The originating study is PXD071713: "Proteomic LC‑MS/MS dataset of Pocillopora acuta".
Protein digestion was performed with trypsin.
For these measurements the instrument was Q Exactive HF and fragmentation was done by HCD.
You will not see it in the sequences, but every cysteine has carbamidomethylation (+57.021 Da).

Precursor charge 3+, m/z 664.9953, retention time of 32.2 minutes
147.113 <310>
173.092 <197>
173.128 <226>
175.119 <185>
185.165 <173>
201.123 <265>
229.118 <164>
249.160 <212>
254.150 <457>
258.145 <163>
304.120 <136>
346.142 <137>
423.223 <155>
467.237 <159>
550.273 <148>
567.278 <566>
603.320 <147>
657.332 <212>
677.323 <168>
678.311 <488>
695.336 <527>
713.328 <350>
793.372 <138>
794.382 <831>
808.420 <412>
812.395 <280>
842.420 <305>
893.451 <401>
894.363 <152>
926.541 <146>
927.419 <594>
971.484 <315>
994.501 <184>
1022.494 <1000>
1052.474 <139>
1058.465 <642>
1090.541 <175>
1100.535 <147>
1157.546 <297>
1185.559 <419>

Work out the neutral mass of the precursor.
1991.964 Da, from (m/z − 1.00728) × 3.

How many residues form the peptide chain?
16 residues in total.

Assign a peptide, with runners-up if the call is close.
FYRPTEVEYLQGSFEK
Confidence: almost certain, 99%

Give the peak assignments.
b8: 1022.494
b6: 794.382
y5: 567.278
y6: 695.336
y6-NH3: 678.311
b9: 1185.559
y7: 808.420
b7: 893.451
y8: 971.484
y1: 147.113
internal EV-CO: 201.123
a8: 994.501
y6-H2O: 677.323
internal EV: 229.118
y2-H2O: 258.145
b3: 467.237
y3: 423.223
y9: 1100.535

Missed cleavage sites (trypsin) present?
Zero.

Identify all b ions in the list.
b3, b6, b7, b8 and b9.

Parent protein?
GDP-mannose 4,6 dehydratase (pdam_00004669, A0A3M6UCZ1, Pocillopora damicornis), residues 308 to 323 (not unique: other genes encoding it, 1).